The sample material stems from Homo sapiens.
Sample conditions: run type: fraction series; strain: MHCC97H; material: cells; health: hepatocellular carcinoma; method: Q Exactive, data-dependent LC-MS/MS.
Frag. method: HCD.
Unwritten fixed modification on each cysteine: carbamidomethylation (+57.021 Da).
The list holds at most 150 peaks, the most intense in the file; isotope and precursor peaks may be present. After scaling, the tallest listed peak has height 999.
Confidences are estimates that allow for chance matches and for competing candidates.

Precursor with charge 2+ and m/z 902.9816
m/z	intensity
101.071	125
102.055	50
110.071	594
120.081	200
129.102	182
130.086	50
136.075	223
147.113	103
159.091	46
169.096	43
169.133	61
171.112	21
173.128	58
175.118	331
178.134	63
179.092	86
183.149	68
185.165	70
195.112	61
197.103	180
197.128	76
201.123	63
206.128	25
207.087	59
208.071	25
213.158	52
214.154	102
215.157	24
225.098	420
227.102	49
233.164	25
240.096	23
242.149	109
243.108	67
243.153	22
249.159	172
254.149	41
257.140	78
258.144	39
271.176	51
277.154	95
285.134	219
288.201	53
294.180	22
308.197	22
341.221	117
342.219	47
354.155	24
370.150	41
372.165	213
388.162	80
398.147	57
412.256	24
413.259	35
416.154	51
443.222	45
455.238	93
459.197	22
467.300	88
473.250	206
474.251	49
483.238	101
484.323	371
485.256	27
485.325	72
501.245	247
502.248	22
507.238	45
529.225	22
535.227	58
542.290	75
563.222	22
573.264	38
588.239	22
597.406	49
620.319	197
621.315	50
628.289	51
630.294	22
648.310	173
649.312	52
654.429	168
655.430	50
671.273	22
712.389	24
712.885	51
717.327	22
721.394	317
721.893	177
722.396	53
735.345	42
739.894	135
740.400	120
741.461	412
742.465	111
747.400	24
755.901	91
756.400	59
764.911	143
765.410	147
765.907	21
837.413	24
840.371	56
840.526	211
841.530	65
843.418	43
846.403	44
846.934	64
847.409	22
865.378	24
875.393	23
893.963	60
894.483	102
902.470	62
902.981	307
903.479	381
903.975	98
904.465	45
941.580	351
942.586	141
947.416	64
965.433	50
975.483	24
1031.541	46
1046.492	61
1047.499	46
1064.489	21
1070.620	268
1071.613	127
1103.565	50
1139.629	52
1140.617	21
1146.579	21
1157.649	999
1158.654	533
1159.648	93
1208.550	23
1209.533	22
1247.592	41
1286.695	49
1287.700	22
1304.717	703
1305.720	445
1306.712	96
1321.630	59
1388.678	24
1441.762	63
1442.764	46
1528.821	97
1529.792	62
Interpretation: IYSHFSETVSGLPVIR
Estimated confidence: very high, 99%
Alternatives: -
Precursor mass error: -1.8 ppm; Explained intensity: 77%; Cleavages seen: 13 of 15; Species: Homo sapiens; Precursor neutral mass: 1803.949 Da
Fragment annotation: y1 at 175.118; y2 at 288.201; y4 at 484.323; y5 at 597.406; y6 at 654.429; y7 at 741.461; y8 at 840.526; y9 at 941.580; y10 at 1070.620; y11 at 1157.649; y12 at 1304.717; y13(2+) at 721.394; y14 at 1528.821; y14(2+) at 764.911; b2 at 277.154; b4 at 501.245; b5 at 648.310; b6 at 735.345; b8 at 965.433; b11 at 1208.550; b12 at 1321.630; y2-NH3 at 271.176; y4-NH3 at 467.300; y8-NH3(2+) at 412.256; y11-H2O at 1139.629; y11-NH3 at 1140.617; y13-H2O(2+) at 712.389; y13-NH3(2+) at 712.885; y14-H2O(2+) at 755.901; b4-H2O at 483.238; b6-H2O at 717.327; b8-H2O at 947.416; b9-H2O at 1046.492; a2 at 249.159; a4 at 473.250; a5 at 620.319; p(2+) at 902.981; int. PV-CO at 169.133; int. GL at 171.112; int. TV-CO at 173.128; int. VI-CO at 185.165; int. SH-CO at 197.103; int. PV at 197.128; int. TV at 201.123; int. SH-H2O at 207.087; int. VI at 213.158; int. SH at 225.098; int. HF-CO at 257.140; int. SGL at 258.144; int. HF at 285.134; int. SHF-H2O at 354.155; int. YSH-H2O at 370.150; int. SHF at 372.165; int. YSH at 388.162; int. SHFS at 459.197; int. YSHF at 535.227; Imm-E at 102.055; Imm-H at 110.071; Imm-F at 120.081; Imm-Y at 136.075; a4 isotope at 474.251; y4 isotope at 485.325; b4 isotope at 502.248; b5 isotope at 649.312; y6 isotope at 655.430; y13(2+) isotope at 721.893; y13(2+) 2nd isotope at 722.396; y7 isotope at 742.465; y14-H2O(2+) isotope at 756.400; y14(2+) isotope at 765.410; y14(2+) 2nd isotope at 765.907; y8 isotope at 841.530; p(2+) isotope at 903.479; p(2+) 2nd isotope at 903.975; y9 isotope at 942.586; b9-H2O isotope at 1047.499; y11 isotope at 1158.654; y11 2nd isotope at 1159.648; y12 isotope at 1305.720; y12 2nd isotope at 1306.712